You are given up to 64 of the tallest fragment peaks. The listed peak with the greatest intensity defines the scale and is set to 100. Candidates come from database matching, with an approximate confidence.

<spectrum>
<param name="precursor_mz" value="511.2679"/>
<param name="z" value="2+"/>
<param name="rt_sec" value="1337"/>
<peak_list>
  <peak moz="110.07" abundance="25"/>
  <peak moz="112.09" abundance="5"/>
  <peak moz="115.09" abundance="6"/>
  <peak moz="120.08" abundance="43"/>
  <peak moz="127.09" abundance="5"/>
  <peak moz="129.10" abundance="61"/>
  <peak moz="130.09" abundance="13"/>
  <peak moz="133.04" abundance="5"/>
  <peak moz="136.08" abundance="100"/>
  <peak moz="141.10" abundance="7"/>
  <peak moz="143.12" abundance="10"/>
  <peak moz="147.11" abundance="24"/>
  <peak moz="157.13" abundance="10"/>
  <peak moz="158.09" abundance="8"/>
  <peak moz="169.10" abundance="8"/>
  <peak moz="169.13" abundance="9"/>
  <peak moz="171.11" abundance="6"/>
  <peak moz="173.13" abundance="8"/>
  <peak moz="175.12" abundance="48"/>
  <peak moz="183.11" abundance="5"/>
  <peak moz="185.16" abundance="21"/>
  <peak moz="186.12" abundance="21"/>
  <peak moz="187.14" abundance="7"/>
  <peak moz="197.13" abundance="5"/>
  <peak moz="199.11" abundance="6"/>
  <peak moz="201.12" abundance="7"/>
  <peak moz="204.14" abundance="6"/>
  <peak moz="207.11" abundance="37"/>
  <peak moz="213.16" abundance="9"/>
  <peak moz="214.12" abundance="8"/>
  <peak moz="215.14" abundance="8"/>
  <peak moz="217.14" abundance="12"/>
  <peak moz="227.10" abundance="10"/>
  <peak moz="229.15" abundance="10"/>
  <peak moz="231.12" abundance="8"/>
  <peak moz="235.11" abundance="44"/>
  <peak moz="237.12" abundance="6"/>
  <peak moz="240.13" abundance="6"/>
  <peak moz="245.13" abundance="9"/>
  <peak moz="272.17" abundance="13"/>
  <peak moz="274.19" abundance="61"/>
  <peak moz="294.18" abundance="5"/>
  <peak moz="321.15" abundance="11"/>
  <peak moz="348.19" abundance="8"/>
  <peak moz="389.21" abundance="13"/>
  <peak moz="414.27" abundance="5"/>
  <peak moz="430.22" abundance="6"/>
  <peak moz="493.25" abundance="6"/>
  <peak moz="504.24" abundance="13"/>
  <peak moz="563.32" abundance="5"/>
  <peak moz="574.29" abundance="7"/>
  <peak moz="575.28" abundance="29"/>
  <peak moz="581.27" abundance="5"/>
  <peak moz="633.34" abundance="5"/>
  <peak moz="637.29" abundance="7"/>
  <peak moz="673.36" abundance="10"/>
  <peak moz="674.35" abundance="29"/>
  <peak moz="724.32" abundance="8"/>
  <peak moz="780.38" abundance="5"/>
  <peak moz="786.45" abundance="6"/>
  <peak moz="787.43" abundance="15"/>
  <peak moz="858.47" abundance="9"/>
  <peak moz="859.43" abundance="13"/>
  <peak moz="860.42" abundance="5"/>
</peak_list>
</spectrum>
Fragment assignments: y1 +R 175.12, y2 +V 274.19, y3 +D 389.21, y4 +N[Deamidated] 504.24, y5 +A 575.28, y6 +V 674.35, y7 +I 787.43, y8 +A 858.47, b2 +YA 235.11, b3 +I 348.19, y1-NH3 158.09, a2 207.11, internal VA-CO 143.12, internal VA 171.11, internal IV-CO 185.16, internal IV 213.16, imm(R-NH3) 112.09, imm(Y) 136.08
Plausible peptides:
#1 YAIVAN[Deamidated]DVR, probability 0.99
Theoretical neutral mass: 1020.5240 Da
Mass error: -2.7 ppm
Matched intensity: 49%
Bond coverage: 8 of 8
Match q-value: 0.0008
Measured neutral mass: 1020.521 Da
Stretches of unproven order: none

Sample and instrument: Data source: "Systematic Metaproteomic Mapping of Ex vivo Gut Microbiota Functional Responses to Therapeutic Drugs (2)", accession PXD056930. Conditions of this sample: organism: human gut metagenome; material: feces (ex vivo cultured gut microbiota). Digestion: trypsin. Data were collected with HCD fragmentation on Orbitrap Exploris 480.